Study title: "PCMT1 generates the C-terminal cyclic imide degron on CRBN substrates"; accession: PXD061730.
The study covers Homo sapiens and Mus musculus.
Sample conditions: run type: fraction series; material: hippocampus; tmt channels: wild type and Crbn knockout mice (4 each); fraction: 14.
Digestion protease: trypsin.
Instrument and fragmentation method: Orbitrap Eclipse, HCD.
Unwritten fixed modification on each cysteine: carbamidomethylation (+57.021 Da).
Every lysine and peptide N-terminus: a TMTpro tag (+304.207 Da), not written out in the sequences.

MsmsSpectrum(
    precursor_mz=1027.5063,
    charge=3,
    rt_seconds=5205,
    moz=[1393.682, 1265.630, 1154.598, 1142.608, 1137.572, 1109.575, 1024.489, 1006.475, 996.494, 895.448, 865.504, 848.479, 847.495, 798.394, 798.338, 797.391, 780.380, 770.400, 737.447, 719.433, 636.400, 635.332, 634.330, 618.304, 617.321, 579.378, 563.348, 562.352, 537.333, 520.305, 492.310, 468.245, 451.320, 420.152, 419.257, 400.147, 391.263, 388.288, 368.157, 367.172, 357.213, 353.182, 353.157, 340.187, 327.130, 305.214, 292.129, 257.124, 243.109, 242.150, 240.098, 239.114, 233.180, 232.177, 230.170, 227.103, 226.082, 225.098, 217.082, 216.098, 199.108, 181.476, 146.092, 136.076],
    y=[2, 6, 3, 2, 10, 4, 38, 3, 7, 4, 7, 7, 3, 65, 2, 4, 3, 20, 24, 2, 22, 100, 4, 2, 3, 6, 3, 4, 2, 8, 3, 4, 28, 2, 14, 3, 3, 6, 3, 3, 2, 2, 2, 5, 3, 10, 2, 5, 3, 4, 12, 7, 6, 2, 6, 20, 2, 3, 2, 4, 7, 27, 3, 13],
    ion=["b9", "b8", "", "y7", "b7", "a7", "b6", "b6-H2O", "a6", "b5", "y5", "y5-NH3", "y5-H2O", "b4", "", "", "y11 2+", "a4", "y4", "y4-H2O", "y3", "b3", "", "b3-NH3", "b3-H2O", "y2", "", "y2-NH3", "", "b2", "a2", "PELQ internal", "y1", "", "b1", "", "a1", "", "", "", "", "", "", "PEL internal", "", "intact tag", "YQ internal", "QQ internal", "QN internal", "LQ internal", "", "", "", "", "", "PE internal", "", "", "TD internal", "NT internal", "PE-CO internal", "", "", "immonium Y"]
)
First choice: NTDYPELQQQNTDSNYQTGQK [0.99]
Formula: C118[13C]14H204N32[15N]4O48
Calculated monoisotopic mass: 3079.4980 Da
Error: -0.3 ppm
Cleavages seen: 16 of 20
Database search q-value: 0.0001
Taxon: Mus musculus
Residues whose order the peaks leave open: N11-S14, N15-Y16